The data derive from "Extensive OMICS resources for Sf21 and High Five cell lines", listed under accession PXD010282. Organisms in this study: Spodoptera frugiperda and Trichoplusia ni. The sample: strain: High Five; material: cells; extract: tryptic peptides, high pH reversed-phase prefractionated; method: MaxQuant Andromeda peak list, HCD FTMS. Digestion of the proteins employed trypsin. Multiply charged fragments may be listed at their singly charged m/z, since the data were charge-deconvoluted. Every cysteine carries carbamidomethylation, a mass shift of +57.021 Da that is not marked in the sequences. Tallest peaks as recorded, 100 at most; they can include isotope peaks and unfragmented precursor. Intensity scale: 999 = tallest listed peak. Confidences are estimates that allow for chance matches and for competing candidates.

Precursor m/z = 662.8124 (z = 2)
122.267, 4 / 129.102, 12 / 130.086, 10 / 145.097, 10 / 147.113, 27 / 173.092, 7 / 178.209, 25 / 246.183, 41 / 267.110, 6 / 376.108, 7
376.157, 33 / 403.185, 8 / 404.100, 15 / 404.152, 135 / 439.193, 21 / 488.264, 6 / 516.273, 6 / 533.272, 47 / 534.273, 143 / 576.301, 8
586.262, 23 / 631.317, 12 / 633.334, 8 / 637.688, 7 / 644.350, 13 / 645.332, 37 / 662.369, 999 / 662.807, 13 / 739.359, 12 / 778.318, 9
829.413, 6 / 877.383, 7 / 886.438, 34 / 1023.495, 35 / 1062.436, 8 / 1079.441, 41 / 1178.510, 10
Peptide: TAEHFYTNDVK
Certainty: very strong
Alternatives: none close
Modifications: none; Elemental formula: C59H85N15O20; Calculated mass: 1323.6095 Da; Precursor error: +0.5 ppm; Share of listed intensity explained: 16%; Order taken from the database: T1-A2, T7-D9
Peak labels: {"147.113": "y1", "246.183": "y2", "576.301": "y5", "739.359": "y6", "886.438": "y7", "1023.495": "y8", "173.092": "b2", "439.193": "b4", "586.262": "b5", "1079.441": "b9", "1178.510": "b10", "129.102": "y1-H2O", "130.086": "y1-NH3", "145.097": "a2"}